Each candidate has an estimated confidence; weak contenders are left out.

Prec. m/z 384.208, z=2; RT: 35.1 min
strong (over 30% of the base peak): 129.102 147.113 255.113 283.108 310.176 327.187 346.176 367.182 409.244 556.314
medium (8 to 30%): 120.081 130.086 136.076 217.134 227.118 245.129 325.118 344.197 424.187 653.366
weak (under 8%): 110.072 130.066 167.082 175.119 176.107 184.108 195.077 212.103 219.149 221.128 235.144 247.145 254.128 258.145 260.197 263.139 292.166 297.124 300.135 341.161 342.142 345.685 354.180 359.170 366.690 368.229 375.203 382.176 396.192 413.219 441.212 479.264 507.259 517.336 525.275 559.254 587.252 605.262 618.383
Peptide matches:
1) NPFVYK - 0.99
PTMs: none | Formula: C38H54N8O9 | Theoretical neutral mass: 766.4014 Da | Share of listed intensity explained: 57% | Backbone bonds with an ion: 5 of 5 | Source protein: Guanylate cyclase soluble subunit beta-1 (GUCY1B1, Q02153) | Species: Homo sapiens
Peak labels:
y3	409.244
y2	310.176
y5²⁺	327.187
y1	147.113
y1-H2O	129.102
y4	556.314
Imm-Y	136.076
y1-NH3	130.086
int(PF)	245.129
y5	653.366
Imm-F	120.081
int(PFV)	344.197
int(PF-CO)	217.134
a2	184.108
b2-NH3	195.077
int(FV)	247.145
y2-H2O	292.166
int(VY-CO)	235.144
b3-NH3	342.142
int(FV-CO)	219.149
b3	359.170
b2	212.103
int(VY)	263.139
int(PFVY)	507.259
b3-H2O	341.161
parent-H2O²⁺	375.203
b4-NH3	441.212

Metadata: The sample was obtained from Homo sapiens. Peptides were produced with trypsin as the protease. The spectra were recorded with HCD fragmentation.